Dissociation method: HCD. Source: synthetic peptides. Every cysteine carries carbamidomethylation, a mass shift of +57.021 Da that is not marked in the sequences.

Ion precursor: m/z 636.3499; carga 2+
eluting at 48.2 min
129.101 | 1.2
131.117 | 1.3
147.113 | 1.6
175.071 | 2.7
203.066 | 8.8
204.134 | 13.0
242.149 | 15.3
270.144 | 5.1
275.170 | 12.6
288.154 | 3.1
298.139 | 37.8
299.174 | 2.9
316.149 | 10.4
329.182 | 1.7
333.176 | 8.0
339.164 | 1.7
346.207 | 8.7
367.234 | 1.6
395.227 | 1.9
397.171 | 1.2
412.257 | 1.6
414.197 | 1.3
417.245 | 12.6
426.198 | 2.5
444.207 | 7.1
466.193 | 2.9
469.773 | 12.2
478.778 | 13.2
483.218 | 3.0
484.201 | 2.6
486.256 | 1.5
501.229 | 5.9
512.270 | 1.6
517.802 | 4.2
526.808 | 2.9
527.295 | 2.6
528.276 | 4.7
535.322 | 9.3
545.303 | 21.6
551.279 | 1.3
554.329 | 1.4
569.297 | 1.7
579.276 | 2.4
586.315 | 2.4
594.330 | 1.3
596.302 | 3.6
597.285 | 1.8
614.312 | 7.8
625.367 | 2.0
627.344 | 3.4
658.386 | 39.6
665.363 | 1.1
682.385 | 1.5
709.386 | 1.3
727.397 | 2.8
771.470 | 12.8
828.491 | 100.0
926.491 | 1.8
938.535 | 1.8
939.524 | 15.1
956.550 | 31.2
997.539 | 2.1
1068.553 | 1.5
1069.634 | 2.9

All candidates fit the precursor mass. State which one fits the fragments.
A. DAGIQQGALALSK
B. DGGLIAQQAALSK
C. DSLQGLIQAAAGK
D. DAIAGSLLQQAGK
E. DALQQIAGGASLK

Candidate C, DSLQGLIQAAAGK. Tally of matched b and y ions: 1 for A, 1 for B, 20 for C, 5 for D and 1 for E.

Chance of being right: 99%
Peak labels:
y1 +K: 147.113
y2 +G: 204.134
y3 +A: 275.170
y4 +A: 346.207
y5 +A: 417.245
y6 +Q: 545.303
y7 +I: 658.386
y8 +L: 771.470
y9 +G: 828.491
y10 +Q: 956.550
y10^2+: 478.778
y11 +L: 1069.634
y11^2+: 535.322
b2 +DS: 203.066
b3 +L: 316.149
b4 +Q: 444.207
b5 +G: 501.229
b6 +L: 614.312
b7 +I: 727.397
b9 +QA: 926.491
y1-H2O: 129.101
y4-NH3: 329.182
y6-NH3: 528.276
y10-NH3: 939.524
y11-NH3^2+: 526.808
b3-H2O: 298.139
b4-H2O: 426.198
b5-H2O: 483.218
b5-NH3: 484.201
b6-H2O: 596.302
b6-NH3: 597.285
b7-H2O: 709.386
a2: 175.071
a3: 288.154
a6: 586.315
prec-H2O^2+: 627.344
int. LQ: 242.149
int. LQGL: 412.257